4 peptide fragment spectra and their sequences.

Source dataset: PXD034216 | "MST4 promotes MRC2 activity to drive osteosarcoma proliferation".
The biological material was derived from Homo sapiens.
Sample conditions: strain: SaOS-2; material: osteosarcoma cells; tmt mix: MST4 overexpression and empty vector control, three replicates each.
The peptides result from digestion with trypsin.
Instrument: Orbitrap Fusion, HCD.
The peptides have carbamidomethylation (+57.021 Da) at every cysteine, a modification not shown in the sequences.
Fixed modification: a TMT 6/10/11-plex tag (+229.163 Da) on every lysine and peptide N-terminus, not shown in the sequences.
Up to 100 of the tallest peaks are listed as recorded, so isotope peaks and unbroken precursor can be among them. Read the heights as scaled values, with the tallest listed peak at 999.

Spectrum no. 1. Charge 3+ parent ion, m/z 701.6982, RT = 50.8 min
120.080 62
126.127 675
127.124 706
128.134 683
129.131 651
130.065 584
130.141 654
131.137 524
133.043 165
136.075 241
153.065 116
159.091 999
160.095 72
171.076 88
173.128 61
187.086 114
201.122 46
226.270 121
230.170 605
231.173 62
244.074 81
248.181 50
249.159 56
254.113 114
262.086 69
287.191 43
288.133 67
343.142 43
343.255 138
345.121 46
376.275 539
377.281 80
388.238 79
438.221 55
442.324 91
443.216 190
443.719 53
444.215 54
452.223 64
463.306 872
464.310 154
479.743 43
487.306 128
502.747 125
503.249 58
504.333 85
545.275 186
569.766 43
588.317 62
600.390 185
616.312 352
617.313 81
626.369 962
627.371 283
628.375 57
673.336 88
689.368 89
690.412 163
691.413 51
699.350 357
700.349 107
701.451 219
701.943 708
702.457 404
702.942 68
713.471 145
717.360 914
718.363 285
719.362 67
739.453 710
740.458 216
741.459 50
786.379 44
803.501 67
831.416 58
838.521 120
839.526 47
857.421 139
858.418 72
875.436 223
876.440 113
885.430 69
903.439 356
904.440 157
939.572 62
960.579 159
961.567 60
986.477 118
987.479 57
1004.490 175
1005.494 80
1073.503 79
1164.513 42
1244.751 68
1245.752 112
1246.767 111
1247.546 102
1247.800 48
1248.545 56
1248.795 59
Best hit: GEEATWTCTVLYSK - secure
Molecular formula: C88[13C]8H149N19[15N]2O29S | Share of listed intensity explained: 71% | Source protein: U3 small nucleolar RNA-associated protein 25 homolog (UTP25, Q68CQ4) | Neutral mass: 2102.073 Da
Explained peaks:
| m/z | ion |
|---|---|
| 159.09 | imm W |
| 626.37 | y3 |
| 717.36 | b5 |
| 463.31 | y2 |
| 739.45 | y4 |
| 127.12 | tag reporter |
| 128.13 | tag reporter |
| 126.13 | tag reporter |
| 130.14 | tag reporter |
| 129.13 | tag reporter |
| 230.17 | cleaved tag |
| 376.28 | y1 |
| 131.14 | tag reporter |
| 699.35 | b5-18 |
| 903.44 | b6 |
| 616.31 | b4 |
| 718.36 | b5 M+1 |
| 627.37 | y3 M+1 |
| 136.08 | imm Y |
| 740.46 | y4 M+1 |
| 545.28 | b3 |
| 1004.49 | b7 |
| 133.04 | imm C(cam) |
| 904.44 | b6 M+1 |
| 464.31 | y2 M+1 |
| 838.52 | y5 |
| 986.48 | b7-18 |
| 700.35 | b5-18 M+1 |
| 1247.55 | b9-18 |
| 689.37 | a5 |
| 244.07 | internal-TC-18 |
| 617.31 | b4 M+1 |
| 377.28 | y1 M+1 |
| 1005.49 | b7 M+1 |
| 388.24 | a2 |
| 160.10 | imm W M+1 |
| 262.09 | internal-TC |
| 885.43 | b6-18 |
| 288.13 | internal-TW |
| 719.36 | b5 M+2 |
| 588.32 | a4 |
| 231.17 | cleaved tag M+1 |
| 939.57 | y6 |
| 173.13 | internal-TV-28 |
| 628.38 | y3 M+2 |
| 987.48 | b7-18 M+1 |
| 1248.55 | b9-18 M+1 |
| 741.46 | y4 M+2 |
| 839.53 | y5 M+1 |
| 201.12 | internal-TV |
| 287.19 | b1 |
| 1164.51 | b8 |

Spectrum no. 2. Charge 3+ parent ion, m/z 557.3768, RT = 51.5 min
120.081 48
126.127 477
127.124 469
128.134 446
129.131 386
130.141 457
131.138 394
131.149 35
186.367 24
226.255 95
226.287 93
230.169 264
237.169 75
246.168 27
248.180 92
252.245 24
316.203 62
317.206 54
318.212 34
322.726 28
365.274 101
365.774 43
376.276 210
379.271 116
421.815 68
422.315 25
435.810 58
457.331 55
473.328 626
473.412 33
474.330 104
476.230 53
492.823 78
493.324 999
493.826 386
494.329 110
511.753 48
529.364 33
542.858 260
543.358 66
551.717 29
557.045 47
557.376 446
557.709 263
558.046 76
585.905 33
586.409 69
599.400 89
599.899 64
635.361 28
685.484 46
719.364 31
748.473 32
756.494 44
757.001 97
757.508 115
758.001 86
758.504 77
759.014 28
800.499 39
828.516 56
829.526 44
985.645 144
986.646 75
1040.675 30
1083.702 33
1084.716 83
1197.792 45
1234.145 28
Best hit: KGLLDVLPK - secure
Molecular formula: C70[13C]12H143N14[15N]3O18 | Share of listed intensity explained: 80% | Source protein: E3 ubiquitin-protein ligase UBR5 (UBR5, O95071) | Neutral mass: 1669.109 Da
Explained peaks:
| m/z | ion |
|---|---|
| 493.32 | b5^2 |
| 473.33 | y2 |
| 126.13 | tag reporter |
| 127.12 | tag reporter |
| 130.14 | tag reporter |
| 557.38 | precursor^3 |
| 128.13 | tag reporter |
| 131.14 | tag reporter |
| 129.13 | tag reporter |
| 493.83 | b5^2 M+1 |
| 230.17 | cleaved tag |
| 557.71 | precursor^3 M+1 |
| 542.86 | b6^2 |
| 376.28 | y1 |
| 985.65 | b5 |
| 379.27 | b3^2 |
| 494.33 | b5^2 M+2 |
| 474.33 | y2 M+1 |
| 599.40 | b7^2 |
| 1084.72 | b6 |
| 558.05 | precursor^3 M+2 |
| 237.17 | y2^2 |
| 986.65 | b5 M+1 |
| 586.41 | y3 |
| 543.36 | b6^2 M+1 |
| 599.90 | b7^2 M+1 |
| 435.81 | b4^2 |
| 685.48 | y4 |
| 1197.79 | b7 |
| 800.50 | y5 |
| 131.15 | tag reporter |
| 1083.70 | y8 |
| 322.73 | b2^2 |

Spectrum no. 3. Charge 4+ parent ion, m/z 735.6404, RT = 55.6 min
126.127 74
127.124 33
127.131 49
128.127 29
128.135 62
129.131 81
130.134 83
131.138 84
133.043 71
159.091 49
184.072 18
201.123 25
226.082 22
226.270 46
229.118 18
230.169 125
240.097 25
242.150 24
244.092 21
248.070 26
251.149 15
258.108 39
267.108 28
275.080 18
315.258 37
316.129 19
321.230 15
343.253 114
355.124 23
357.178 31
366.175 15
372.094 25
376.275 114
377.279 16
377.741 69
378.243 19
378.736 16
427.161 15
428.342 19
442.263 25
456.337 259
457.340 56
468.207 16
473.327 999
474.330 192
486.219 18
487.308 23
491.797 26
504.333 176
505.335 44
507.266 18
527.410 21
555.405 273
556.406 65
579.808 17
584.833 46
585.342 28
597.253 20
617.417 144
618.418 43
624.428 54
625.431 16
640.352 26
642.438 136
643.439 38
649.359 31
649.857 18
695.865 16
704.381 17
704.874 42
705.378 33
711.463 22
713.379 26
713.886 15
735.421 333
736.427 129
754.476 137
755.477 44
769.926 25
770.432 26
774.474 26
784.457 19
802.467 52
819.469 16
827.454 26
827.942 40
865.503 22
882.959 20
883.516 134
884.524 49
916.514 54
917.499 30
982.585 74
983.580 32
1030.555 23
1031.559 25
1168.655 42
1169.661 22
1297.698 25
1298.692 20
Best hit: ILVSCNNQQDLQEWVEHLQK - secure
Molecular formula: C123[13C]8H209N33[15N]2O39S | Share of listed intensity explained: 66% | Source protein: Rho guanine nucleotide exchange factor 7 (ARHGEF7, Q14155) | Neutral mass: 2938.532 Da
Explained peaks:
| m/z | ion |
|---|---|
| 555.41 | b3 |
| 456.34 | b2 |
| 504.33 | y2 |
| 617.42 | y3 |
| 754.48 | y4 |
| 642.44 | b4 |
| 883.52 | y5 |
| 230.17 | cleaved tag |
| 376.28 | y1 |
| 343.25 | b1 |
| 131.14 | tag reporter |
| 130.13 | tag reporter |
| 129.13 | tag reporter |
| 126.13 | tag reporter |
| 982.59 | y6 |
| 133.04 | imm C(cam) |
| 377.74 | y4^2 |
| 556.41 | b3 M+1 |
| 128.14 | tag reporter |
| 457.34 | b2 M+1 |
| 624.43 | b4-18 |
| 916.51 | b6 |
| 802.47 | b5 |
| 159.09 | imm W |
| 127.13 | tag reporter |
| 884.52 | y5 M+1 |
| 584.83 | y7^2 |
| 505.34 | y2 M+1 |
| 755.48 | y4 M+1 |
| 618.42 | y3 M+1 |
| 704.87 | y9-17^2 |
| 1168.66 | y7 |
| 258.11 | internal-QE |
| 643.44 | b4 M+1 |
| 315.26 | a1 |
| 705.38 | y9-17^2 M+1 |
| 127.12 | tag reporter |
| 983.58 | y6 M+1 |
| 357.18 | internal-QDL |
| 649.36 | y8^2 |
| 128.13 | tag reporter |
| 267.11 | internal-EH |
| 248.07 | internal-SC |
| 774.47 | a5 |
| 491.80 | y6^2 |
| 640.35 | y8-18^2 |
| 713.38 | y9^2 |
| 770.43 | y10^2 M+1 |
| 240.10 | internal-QE-18 |
| 769.93 | y10^2 |
| 1031.56 | b7 M+1 |
| 1297.70 | y8 |
| 442.26 | y5^2 |
| 201.12 | internal-DL-28 |
| 242.15 | internal-LQ |
| 487.31 | y2-17 |
| 1030.56 | b7 |
| 865.50 | y5-18 |
| 1169.66 | y7 M+1 |
| 527.41 | a3 |
| 244.09 | internal-QD |
| 1298.69 | y8 M+1 |
| 882.96 | y12-17^2 |
| 378.24 | y4^2 M+1 |
| 428.34 | a2 |
| 784.46 | b5-18 |
| 316.13 | internal-EW |
| 649.86 | y8^2 M+1 |
| 486.22 | internal-DLQE |
| 275.08 | internal-CN |
| 229.12 | internal-DL |
| 704.38 | y9-18^2 |
| 625.43 | b4-18 M+1 |
| 377.28 | y1 M+1 |
| 366.18 | internal-VEH |
| 251.15 | internal-HL |
| 713.89 | y9^2 M+1 |

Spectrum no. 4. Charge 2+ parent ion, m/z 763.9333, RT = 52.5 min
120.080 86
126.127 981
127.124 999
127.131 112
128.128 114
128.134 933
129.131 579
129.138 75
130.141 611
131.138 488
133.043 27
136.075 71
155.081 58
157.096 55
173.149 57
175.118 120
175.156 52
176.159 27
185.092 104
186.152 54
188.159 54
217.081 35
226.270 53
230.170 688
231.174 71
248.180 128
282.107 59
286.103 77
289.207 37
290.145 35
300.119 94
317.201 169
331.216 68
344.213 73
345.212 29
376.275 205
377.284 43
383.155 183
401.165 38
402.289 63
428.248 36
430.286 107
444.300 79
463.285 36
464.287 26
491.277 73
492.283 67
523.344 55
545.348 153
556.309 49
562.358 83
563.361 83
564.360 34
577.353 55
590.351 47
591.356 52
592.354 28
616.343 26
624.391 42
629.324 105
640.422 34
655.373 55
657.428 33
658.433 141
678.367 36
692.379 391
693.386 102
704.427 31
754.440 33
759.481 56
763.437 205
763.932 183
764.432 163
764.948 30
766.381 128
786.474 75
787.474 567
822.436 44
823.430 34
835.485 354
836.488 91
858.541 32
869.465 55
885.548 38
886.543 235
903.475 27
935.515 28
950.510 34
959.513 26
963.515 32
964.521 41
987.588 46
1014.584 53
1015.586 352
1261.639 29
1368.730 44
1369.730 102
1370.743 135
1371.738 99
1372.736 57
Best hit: SIFDPNTFK - secure
Molecular formula: C66[13C]8H113N13[15N]2O19 | Share of listed intensity explained: 59% | Source protein: Disks large homolog 5 (DLG5, Q8TDM6) | Neutral mass: 1525.852 Da
Explained peaks:
| m/z | ion |
|---|---|
| 127.12 | tag reporter |
| 126.13 | tag reporter |
| 128.13 | tag reporter |
| 230.17 | cleaved tag |
| 130.14 | tag reporter |
| 129.13 | tag reporter |
| 131.14 | tag reporter |
| 692.38 | b4 |
| 835.49 | y5 |
| 376.28 | y1 |
| 763.93 | precursor^2 |
| 317.20 | b1 |
| 764.43 | precursor^2 M+1 |
| 128.13 | tag reporter |
| 127.13 | tag reporter |
| 430.29 | b2 |
| 693.39 | b4 M+1 |
| 836.49 | y5 M+1 |
| 120.08 | imm F |
| 129.14 | tag reporter |
| 231.17 | cleaved tag M+1 |
| 402.29 | a2 |
| 577.35 | b3 |
| 523.34 | y2 |
| 624.39 | y3 |
| 289.21 | a1 |
| 950.51 | y6 |
| 903.48 | b6 |